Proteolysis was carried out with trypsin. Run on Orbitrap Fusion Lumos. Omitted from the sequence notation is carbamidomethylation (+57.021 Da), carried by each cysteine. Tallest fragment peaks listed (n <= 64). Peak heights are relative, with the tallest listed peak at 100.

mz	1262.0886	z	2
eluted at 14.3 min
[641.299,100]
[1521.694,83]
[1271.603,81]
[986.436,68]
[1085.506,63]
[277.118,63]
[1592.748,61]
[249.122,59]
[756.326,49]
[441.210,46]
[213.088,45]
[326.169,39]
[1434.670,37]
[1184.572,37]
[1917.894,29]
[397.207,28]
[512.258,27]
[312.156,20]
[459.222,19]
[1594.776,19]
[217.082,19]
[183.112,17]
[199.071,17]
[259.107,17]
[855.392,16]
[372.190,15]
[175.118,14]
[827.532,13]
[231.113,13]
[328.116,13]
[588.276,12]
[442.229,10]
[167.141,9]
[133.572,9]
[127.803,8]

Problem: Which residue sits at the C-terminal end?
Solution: Residue: arginine (R).

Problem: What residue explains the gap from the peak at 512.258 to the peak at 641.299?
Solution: Difference 129.041, in line with glutamate (E) (residue mass 129.043).

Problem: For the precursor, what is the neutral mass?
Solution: 2522.163 Da. Working: subtract the proton mass 1.00728 from the m/z, then multiply by 2.

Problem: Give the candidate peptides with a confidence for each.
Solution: EFLSEPDLASYSVVMVDEAHER (0.99)

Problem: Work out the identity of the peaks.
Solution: {"y1": 175.118, "y4": 512.258, "y5": 641.299, "y6": 756.326, "y7": 855.392, "y8": 986.436, "y9": 1085.506, "y10": 1184.572, "y11": 1271.603, "y12": 1434.670, "y13": 1521.694, "y14": 1592.748, "y17": 1917.894, "b2": 277.118, "b2-18": 259.107, "b3-18": 372.190, "b4-18": 459.222, "a2": 249.122, "internal SE-18": 199.071, "internal PD": 213.088, "internal SE": 217.082, "internal PDL": 326.169, "internal PDLA": 397.207}

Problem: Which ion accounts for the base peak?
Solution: Ion: y5. m/z: 641.299. Corresponds to the last 5 residues (EAHER), charge 1+.